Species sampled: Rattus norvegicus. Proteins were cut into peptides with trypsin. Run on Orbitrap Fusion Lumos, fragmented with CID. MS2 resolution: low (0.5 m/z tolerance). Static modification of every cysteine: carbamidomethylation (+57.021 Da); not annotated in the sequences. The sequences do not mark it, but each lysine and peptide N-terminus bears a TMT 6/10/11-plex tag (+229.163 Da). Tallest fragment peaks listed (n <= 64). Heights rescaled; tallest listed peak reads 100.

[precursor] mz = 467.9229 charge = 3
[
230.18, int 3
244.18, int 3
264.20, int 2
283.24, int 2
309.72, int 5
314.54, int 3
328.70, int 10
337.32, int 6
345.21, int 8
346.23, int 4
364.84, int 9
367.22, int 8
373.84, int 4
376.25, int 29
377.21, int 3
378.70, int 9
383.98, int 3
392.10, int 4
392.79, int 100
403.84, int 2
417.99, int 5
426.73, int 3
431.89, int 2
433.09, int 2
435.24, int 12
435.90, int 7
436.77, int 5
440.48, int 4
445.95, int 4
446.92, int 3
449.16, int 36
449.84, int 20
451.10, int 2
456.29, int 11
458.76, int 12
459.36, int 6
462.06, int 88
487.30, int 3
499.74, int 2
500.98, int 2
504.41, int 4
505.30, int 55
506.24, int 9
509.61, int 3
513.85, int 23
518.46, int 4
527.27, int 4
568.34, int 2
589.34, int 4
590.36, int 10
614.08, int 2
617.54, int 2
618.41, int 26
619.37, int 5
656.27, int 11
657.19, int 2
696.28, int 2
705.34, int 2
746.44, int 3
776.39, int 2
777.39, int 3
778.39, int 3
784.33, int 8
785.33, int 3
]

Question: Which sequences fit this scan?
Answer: HCEQLEK, probability 99%

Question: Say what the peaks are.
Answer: 376.25 = y1; 505.30 = y2; 618.41 = y3; 746.44 = y4; 373.84 = y4++; 367.22 = b1; 527.27 = b2; 656.27 = b3; 328.70 = b3++; 784.33 = b4; 392.79 = b4++; 449.16 = b5++; 513.85 = b6++; 487.30 = y2-H2O; 364.84 = y4-H2O++; 462.06 = precursor-H2O+++; 377.21 = y1 M+1; 506.24 = y2 M+1; 619.37 = y3 M+1; 657.19 = b3 M+1; 785.33 = b4 M+1

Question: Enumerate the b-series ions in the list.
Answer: b1, b2, b3, b4, b5 and b6.

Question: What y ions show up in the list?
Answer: y1, y2, y3 and y4.

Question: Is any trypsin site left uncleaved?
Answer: No site was missed.